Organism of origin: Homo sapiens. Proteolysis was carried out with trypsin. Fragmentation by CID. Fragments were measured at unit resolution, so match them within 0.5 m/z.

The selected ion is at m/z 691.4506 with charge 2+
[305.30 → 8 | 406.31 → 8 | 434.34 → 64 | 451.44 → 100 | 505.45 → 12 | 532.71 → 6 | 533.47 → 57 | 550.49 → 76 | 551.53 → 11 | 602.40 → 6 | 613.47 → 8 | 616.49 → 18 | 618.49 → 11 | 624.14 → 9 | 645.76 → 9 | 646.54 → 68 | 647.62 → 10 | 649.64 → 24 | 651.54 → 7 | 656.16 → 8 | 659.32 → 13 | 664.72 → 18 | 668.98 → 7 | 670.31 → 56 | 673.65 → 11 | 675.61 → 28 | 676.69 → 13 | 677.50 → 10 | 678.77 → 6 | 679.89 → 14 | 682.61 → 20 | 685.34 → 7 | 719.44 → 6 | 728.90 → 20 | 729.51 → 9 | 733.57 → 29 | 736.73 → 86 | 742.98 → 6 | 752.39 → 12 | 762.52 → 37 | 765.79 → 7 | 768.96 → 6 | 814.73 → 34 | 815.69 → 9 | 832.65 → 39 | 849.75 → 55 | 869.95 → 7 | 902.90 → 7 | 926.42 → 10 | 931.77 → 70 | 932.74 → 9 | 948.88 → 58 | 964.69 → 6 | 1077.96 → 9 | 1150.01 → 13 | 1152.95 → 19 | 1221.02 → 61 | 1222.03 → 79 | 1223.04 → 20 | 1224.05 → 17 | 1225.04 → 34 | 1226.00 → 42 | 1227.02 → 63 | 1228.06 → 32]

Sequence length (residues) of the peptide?
Residue count: 7.

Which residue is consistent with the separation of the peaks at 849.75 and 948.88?
Measured gap 99.13 versus residue mass 99.07: a match to valine (V).

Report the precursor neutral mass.
That works out to 1380.887 Da: (m/z − 1.00728) × 2.

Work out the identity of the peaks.
451.44 y1
550.49 y2
649.64 y3
736.73 y4
849.75 y5
948.88 y6
434.34 b1
533.47 b2
646.54 b3
733.57 b4
832.65 b5
931.77 b6
406.31 a1
505.45 a2
618.49 a3
682.61 parent-H2O^2+
551.53 y2 isotope
647.62 b3 isotope
932.74 b6 isotope

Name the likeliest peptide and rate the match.
(+304.21)-EVISVVK(+304.21)
Confidence in the match: almost certain, 99%
Competing matches: none in contention

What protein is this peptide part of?
Transcription factor IIIB 90 kDa subunit (BRF1, Q92994), residues 248 to 254.

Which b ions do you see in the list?
b1, b2, b3, b4, b5 and b6.

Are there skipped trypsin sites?
No.

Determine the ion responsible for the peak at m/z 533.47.
m/z 533.47 corresponds to b2, i.e. the first 2 residues (EV), charge 1+.